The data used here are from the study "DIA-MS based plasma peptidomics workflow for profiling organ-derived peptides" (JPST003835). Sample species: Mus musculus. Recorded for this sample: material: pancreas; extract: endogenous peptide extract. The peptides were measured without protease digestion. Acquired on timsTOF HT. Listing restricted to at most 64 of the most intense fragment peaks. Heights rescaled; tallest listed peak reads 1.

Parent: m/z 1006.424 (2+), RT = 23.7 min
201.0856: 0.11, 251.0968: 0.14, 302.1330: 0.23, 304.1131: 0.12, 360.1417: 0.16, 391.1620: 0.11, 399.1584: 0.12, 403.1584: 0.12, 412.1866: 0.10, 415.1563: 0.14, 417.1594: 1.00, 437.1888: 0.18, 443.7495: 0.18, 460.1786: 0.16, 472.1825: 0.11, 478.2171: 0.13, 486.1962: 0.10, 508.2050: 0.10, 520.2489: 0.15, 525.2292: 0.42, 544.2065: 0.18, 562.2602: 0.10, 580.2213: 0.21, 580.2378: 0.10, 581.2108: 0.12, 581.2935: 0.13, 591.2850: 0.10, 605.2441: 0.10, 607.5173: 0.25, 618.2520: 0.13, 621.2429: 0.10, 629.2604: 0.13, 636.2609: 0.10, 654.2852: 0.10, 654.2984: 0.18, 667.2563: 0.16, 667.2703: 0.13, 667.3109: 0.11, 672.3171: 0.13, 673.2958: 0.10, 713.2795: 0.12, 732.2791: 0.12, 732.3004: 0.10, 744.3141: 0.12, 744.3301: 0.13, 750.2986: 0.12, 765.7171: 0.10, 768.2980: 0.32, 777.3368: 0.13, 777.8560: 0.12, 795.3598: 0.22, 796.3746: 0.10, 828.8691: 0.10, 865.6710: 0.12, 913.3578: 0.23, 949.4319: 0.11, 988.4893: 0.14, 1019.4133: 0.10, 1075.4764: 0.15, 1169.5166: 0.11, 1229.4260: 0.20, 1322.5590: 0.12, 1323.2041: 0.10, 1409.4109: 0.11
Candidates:
* (ac)-ASTDYSTYSQAAAQQGYSA: 90%
Elemental formula: C85H122N22O35; Calculated mass: 2010.8443 Da; Intensity explained: 33%; Backbone bonds with an ion: 8 of 18; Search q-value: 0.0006; Neutral mass: 2010.833 Da
Assigned peaks:
201.0856: 0.11 <b2>, 251.0968: 0.14 <?>, 302.1330: 0.23 <b3>, 304.1131: 0.12 <int STD>, 360.1417: 0.16 <?>, 391.1620: 0.11 <?>, 399.1584: 0.12 <?>, 403.1584: 0.12 <?>, 412.1866: 0.10 <?>, 415.1563: 0.14 <?>, 417.1594: 1.00 <b4>, 437.1888: 0.18 <?>, 443.7495: 0.18 <?>, 460.1786: 0.16 <?>, 472.1825: 0.11 <?>, 478.2171: 0.13 <?>, 486.1962: 0.10 <?>, 508.2050: 0.10 <y5-17>, 520.2489: 0.15 <?>, 525.2292: 0.42 <y5>, 544.2065: 0.18 <?>, 562.2602: 0.10 <?>, 580.2213: 0.21 <b5>, 580.2378: 0.10 <?>, 581.2108: 0.12 <?>, 581.2935: 0.13 <?>, 591.2850: 0.10 <?>, 605.2441: 0.10 <?>, 607.5173: 0.25 <?>, 618.2520: 0.13 <?>, 621.2429: 0.10 <?>, 629.2604: 0.13 <?>, 636.2609: 0.10 <y6-17>, 654.2852: 0.10 <?>, 654.2984: 0.18 <?>, 667.2563: 0.16 <b6>, 667.2703: 0.13 <?>, 667.3109: 0.11 <?>, 672.3171: 0.13 <?>, 673.2958: 0.10 <?>, 713.2795: 0.12 <?>, 732.2791: 0.12 <?>, 732.3004: 0.10 <?>, 744.3141: 0.12 <?>, 744.3301: 0.13 <?>, 750.2986: 0.12 <?>, 765.7171: 0.10 <?>, 768.2980: 0.32 <b7>, 777.3368: 0.13 <?>, 777.8560: 0.12 <?>, 795.3598: 0.22 <y8>, 796.3746: 0.10 <?>, 828.8691: 0.10 <?>, 865.6710: 0.12 <?>, 913.3578: 0.23 <b8-18>, 949.4319: 0.11 <?>, 988.4893: 0.14 <?>, 1019.4133: 0.10 <?>, 1075.4764: 0.15 <?>, 1169.5166: 0.11 <?>, 1229.4260: 0.20 <?>, 1322.5590: 0.12 <?>, 1323.2041: 0.10 <?>, 1409.4109: 0.11 <?>